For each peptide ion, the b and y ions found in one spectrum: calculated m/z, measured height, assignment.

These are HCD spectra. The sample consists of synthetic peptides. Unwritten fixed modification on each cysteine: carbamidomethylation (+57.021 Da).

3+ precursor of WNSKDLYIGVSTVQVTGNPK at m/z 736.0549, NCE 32
147.113 (213) y1
244.166 (909) y2
301.130 (97) b2
358.208 (127) y3
415.230 (316) y4
516.278 (723) y5
539.272 (201) b9++
588.806 (76) b10++
615.346 (622) y6
631.283 (80) b5
743.405 (999) y7
842.473 (436) y8
907.431 (340) b7
943.521 (369) y9
1020.515 (144) b8
1030.553 (606) y10
1077.536 (474) b9
1176.605 (104) b10
1186.643 (340) y12

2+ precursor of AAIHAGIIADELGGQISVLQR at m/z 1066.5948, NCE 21
175.119 (466) y1
303.178 (285) y2
393.224 (478) b4
416.262 (844) y3
464.262 (763) b5
515.330 (184) y4
521.283 (209) b6
602.362 (680) y5
634.367 (999) b7
715.446 (213) y6
747.451 (736) b8
818.488 (424) b9
843.505 (179) y7
900.526 (240) y8
933.515 (470) b10
939.016 (823) y18++
957.548 (717) y9
995.558 (242) y19++
1062.558 (386) b11
1070.632 (306) y10
1175.642 (588) b12
1199.674 (450) y11
1232.663 (169) b13
1314.701 (389) y12
1385.738 (718) y13
1417.743 (184) b15
1498.822 (716) y14
1530.828 (290) b16
1668.928 (395) y16
1716.928 (240) b18
1739.965 (167) y17
1958.071 (114) b20

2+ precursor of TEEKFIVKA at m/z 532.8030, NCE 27
218.150 (992) y2
231.098 (826) b2
317.218 (216) y3
353.237 (12) y6++
360.140 (196) b3
374.697 (16) b6++
417.758 (371) y7++
424.232 (22) b7++
430.302 (90) y4
482.279 (156) y8++
488.279 (184) b8++
577.371 (240) y5
635.304 (178) b5
705.466 (182) y6
748.388 (394) b6
834.508 (531) y7
847.456 (999) b7
963.551 (36) y8
975.551 (5) b8

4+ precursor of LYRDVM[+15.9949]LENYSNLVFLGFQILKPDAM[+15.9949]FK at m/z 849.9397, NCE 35
147.113 (302) y1
217.132 (118) b3++
277.155 (124) b2
294.181 (301) y2
397.697 (274) b6++
433.256 (142) b3
441.217 (64) y3
454.239 (134) b7++
512.254 (348) y4
518.760 (129) b8++
548.283 (219) b4
575.782 (182) b9++
603.831 (105) y10++
647.351 (251) b5
657.313 (424) b10++
677.365 (78) y11++
705.876 (473) y12++
724.333 (999) y6
757.851 (105) b12++
762.418 (399) y13++
794.387 (691) b6
814.393 (322) b13++
835.952 (641) y14++
852.428 (456) y7
885.487 (401) y15++
907.471 (381) b7
950.492 (106) y24+++
962.502 (126) b24+++
965.512 (395) y8
1036.513 (435) b8
1042.566 (143) y18++
1150.556 (379) b9
1206.655 (157) y10
1353.724 (122) y11
1410.745 (203) y12

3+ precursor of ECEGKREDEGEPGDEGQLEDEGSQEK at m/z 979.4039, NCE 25
147.113 (79) y1
276.155 (66) y2
290.081 (52) b2
404.214 (32) y3
419.123 (22) b3
491.246 (32) y4
502.709 (77) b8++
548.267 (112) y5
567.230 (37) b9++
595.741 (20) b10++
660.262 (325) b11++
677.310 (173) y6
708.788 (69) b12++
737.299 (60) b13++
760.341 (19) b6
792.337 (188) y7
794.813 (342) b14++
809.347 (999) y15++
859.334 (169) b15++
873.869 (22) y16++
887.845 (53) b16++
889.383 (32) b7
902.379 (44) y17++
921.380 (263) y8
951.874 (156) b17++
966.901 (29) y18++
1004.410 (76) b8
1008.416 (104) b18++
1034.464 (247) y9
1072.937 (39) b19++
1130.451 (52) b20++
1133.453 (36) b9
1162.522 (33) y10
1166.986 (18) y21++
1190.474 (26) b10
1194.972 (24) b21++
1219.544 (148) y11
1259.544 (31) y23++
1319.517 (413) b11
1324.066 (19) y24++
1348.586 (107) y12
1463.613 (22) y13
1520.635 (30) y14
1617.688 (99) y15

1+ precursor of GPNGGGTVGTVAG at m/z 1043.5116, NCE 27
269.124 (90) b3
326.146 (141) b4
383.167 (154) b5
440.189 (200) b6
503.282 (112) y6
541.237 (305) b7
640.305 (999) b8
697.326 (293) b9
775.394 (203) y10
798.374 (397) b10
889.437 (141) y11
897.442 (907) b11
968.480 (760) b12

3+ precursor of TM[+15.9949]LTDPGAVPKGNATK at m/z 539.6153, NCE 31
147.113 (55) y1
248.160 (27) y2
249.090 (294) b2
319.198 (7) y3
358.208 (214) y7++
362.174 (69) b3
407.743 (18) y8++
433.241 (5) y4
443.261 (6) y9++
463.222 (17) b4
471.772 (25) y10++
490.262 (68) y5
520.298 (999) y11++
577.812 (127) y12++
578.249 (34) b5
618.357 (50) y6
628.336 (159) y13++
684.878 (259) y14++
715.410 (696) y7
732.323 (54) b7
758.395 (14) y15++
803.360 (89) b8
814.478 (84) y8
885.515 (26) y9
902.429 (16) b9
942.537 (70) y10
1039.589 (142) y11
1154.616 (26) y12

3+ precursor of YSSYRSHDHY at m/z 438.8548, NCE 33
182.081 (634) y1
251.103 (90) b2
319.140 (716) y2
434.167 (187) y3
489.215 (98) y7++
532.731 (345) y8++
567.242 (369) b9++
571.226 (73) y4
576.247 (999) y9++
658.258 (81) y5
814.359 (51) y6
977.422 (54) y7
996.417 (71) b8

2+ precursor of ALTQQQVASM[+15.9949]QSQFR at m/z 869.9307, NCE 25
175.119 (111) y1
185.128 (102) b2
286.176 (61) b3
322.187 (151) y2
414.235 (71) b4
450.246 (105) y3
537.278 (173) y4
542.293 (157) b5
663.317 (80) y11++
665.337 (170) y5
670.352 (179) b6
727.346 (129) y12++
769.420 (242) b7
777.870 (276) y13++
812.372 (166) y6
840.457 (137) b8
899.404 (585) y7
927.489 (27) b9
970.441 (999) y8
1069.510 (478) y9
1074.525 (25) b10
1197.568 (418) y10
1202.583 (36) b11
1289.615 (26) b12
1325.627 (276) y11
1417.674 (19) b13
1453.685 (41) y12
1554.733 (21) y13
1564.742 (24) b14

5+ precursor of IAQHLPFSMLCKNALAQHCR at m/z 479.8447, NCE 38
175.119 (589) y1
185.128 (276) b2
225.627 (44) b4++
236.608 (128) y3++
262.134 (219) y6+++
313.187 (103) b3
335.150 (517) y2
336.156 (199) y5++
392.698 (67) y6++
450.246 (682) b4
472.209 (692) y3
485.238 (68) y8++
501.244 (55) y12+++
549.285 (159) y9++
563.330 (161) b5
600.267 (525) y4
611.629 (47) y15+++
629.301 (212) y10++
671.304 (999) y5
685.843 (145) y11++
784.388 (396) y6
794.879 (73) y13++
855.425 (418) y7
916.939 (52) y15++
969.468 (500) y8
1097.563 (141) y9
1257.594 (127) y10

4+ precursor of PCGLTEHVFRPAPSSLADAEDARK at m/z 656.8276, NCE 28
147.113 (153) y1
258.091 (250) b2
345.182 (326) y6++
374.251 (229) y3
398.176 (183) b7++
402.696 (246) y7++
428.196 (82) b4
438.215 (342) y8++
488.247 (66) b13+++
489.278 (214) y4
517.258 (90) b14+++
546.268 (411) b15+++
583.963 (273) b16+++
607.642 (177) b17+++
618.321 (506) y5
645.984 (599) b18+++
683.340 (174) b12++
689.358 (508) y6
733.038 (161) y20+++
775.383 (336) b14++
789.740 (574) y22+++
804.385 (862) y7
818.899 (967) b15++
843.083 (567) y23+++
875.422 (999) y8
875.441 (999) b16++
910.959 (165) b17++
968.473 (222) b18++

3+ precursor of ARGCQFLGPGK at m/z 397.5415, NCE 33
147.113 (280) y1
151.097 (34) y3++
204.134 (191) y2
223.102 (42) b4++
228.146 (62) b2
285.167 (49) b3
287.132 (62) b5++
301.187 (542) y3
358.208 (999) y4
360.666 (15) b6++
417.208 (107) b7++
445.198 (252) b4
471.293 (416) y5
560.290 (37) y10++
573.256 (568) b5
618.361 (92) y6
720.325 (244) b6

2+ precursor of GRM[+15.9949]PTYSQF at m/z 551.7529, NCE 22
166.086 (463) y1
214.130 (44) b2
280.136 (16) b5++
294.145 (256) y2
361.165 (198) b3
361.668 (120) b6++
381.177 (226) y3
405.184 (265) b7++
458.218 (13) b4
469.213 (999) b8++
544.240 (87) y4
559.266 (304) b5
722.329 (937) b6
742.341 (94) y6
809.361 (537) b7
889.376 (35) y7
937.420 (625) b8